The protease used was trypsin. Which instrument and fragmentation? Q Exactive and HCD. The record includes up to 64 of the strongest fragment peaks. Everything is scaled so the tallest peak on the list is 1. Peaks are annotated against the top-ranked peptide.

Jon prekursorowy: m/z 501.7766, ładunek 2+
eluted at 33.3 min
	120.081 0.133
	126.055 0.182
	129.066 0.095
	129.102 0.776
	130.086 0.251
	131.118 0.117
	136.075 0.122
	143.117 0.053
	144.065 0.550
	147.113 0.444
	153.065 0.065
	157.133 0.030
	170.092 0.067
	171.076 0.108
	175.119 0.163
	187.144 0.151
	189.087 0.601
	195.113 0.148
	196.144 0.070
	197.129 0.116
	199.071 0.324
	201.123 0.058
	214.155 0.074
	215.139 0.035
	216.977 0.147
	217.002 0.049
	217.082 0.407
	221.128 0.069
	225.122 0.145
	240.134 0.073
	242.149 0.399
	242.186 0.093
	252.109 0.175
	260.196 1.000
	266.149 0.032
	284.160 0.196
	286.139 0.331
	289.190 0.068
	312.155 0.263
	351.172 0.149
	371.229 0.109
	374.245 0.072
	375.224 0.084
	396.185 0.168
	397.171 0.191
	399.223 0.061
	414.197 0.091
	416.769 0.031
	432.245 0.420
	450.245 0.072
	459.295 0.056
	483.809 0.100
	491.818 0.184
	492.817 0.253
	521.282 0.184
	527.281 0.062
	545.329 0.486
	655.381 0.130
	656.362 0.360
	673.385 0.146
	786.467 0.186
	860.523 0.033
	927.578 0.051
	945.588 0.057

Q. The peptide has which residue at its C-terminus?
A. Lysine, written K.

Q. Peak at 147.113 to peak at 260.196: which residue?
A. Difference 113.083, in line with leucine or isoleucine (L/I) (residue mass 113.084).

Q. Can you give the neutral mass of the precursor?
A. Neutral mass: 1001.539 Da; formula: (m/z − 1.00728) × 2.

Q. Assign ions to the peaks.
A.
147.113 y1
260.196 y2
375.224 y3
432.245 y4
545.329 y5
673.385 y6
786.467 y7
217.082 b2
129.102 y1-18
130.086 y1-17
242.186 y2-18
655.381 y6-18
656.362 y6-17
199.071 b2-18
312.155 b3-18
189.087 a2
187.144 int(TL-28)
197.129 int(TL-18)
214.155 int(LQ-28)
215.139 int(TL)
242.149 int(LQ)
286.139 int(IGD)
399.223 int(IGDL)
414.197 int(QIGD)

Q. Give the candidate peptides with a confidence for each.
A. DTLQIGDLK
P(correct): 0.99

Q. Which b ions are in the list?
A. b2.

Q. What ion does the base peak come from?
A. The signal at m/z 260.196 corresponds to y2, namely the last 2 residues (LK), charge 1+.